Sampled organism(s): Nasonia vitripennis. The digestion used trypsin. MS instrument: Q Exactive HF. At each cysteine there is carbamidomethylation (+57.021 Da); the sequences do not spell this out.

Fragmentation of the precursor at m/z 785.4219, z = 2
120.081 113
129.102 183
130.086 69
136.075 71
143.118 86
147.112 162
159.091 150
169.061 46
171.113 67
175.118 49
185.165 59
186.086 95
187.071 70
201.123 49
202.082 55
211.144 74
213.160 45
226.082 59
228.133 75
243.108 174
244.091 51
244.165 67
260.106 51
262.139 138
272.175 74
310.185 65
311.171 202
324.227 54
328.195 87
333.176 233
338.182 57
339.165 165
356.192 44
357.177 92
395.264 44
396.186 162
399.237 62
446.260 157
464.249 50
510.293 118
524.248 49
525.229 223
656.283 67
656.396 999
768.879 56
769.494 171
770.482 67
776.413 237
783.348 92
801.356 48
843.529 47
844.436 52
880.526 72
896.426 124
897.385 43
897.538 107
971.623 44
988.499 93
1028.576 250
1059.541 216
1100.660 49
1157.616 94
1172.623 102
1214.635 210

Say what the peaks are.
{"y1 +K": 147.11, "y2 +D": 262.14, "y3 +A": 333.18, "y4 +L": 446.26, "y6 +PL": 656.40, "y8 +QI": 897.54, "y9 +M": 1028.58, "y10 +E": 1157.62, "y11 +G": 1214.64, "b2 +QG": 186.09, "b3 +G": 243.11, "b4 +L": 356.19, "b8": 801.36, "y1-18": 129.10, "y1-17": 130.09, "b2-17": 169.06, "b3-17": 226.08, "b4-18": 338.18, "b4-17": 339.17, "b5-17": 396.19, "b6-18": 524.25, "b6-17": 525.23, "b8-18": 783.35, "b9-18": 896.43, "a4": 328.20, "parent-18(2+)": 776.41, "int(GL-28)": 143.12, "int(GL)": 171.11, "int(GE)": 187.07, "int(IP)": 211.14, "int(GGL)": 228.13, "int(MQ)": 260.11, "int(IPL)": 324.23, "int(GLGE)": 357.18, "int(PLLA)": 395.26, "int(PLLAD)": 510.29}

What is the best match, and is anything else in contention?
QGGLGEMQIPLLADK
Probability: 99%

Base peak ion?
Identity of m/z 656.396: y6 - the last 6 residues (PLLADK), charge 1+.